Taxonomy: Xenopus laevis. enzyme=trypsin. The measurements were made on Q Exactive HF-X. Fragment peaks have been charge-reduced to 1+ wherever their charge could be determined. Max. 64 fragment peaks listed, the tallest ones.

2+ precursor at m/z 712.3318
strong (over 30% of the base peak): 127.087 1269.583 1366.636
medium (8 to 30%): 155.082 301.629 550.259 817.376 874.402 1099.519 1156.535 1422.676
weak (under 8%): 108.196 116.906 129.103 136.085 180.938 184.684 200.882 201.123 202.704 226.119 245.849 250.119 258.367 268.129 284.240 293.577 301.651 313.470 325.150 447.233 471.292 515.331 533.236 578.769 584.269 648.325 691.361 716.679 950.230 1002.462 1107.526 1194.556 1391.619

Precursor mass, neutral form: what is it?
1422.649 Da, obtained as 2 × (m/z − 1.00728).

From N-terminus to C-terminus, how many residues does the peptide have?
15 amino acid residues.

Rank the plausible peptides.
  GPP(ox)GPQGPSGEQGSR (probable)

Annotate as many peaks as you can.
{"y13": 1269.583, "a2": 127.087, "y14": 1366.636, "b2": 155.082, "y9": 874.402, "y12": 1156.535, "b6": 550.259, "y8": 817.376, "y11": 1099.519, "b4": 325.150, "b3": 268.129, "y10": 1002.462, "b3-H2O": 250.119, "b6-NH3": 533.236, "y12^2": 578.769, "int PQ": 226.119, "y4": 447.233}

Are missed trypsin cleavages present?
None present.

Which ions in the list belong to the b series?
b2, b3, b4 and b6.

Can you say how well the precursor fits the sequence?
The m/z calculates to 712.3317, so the error is +0.2 ppm.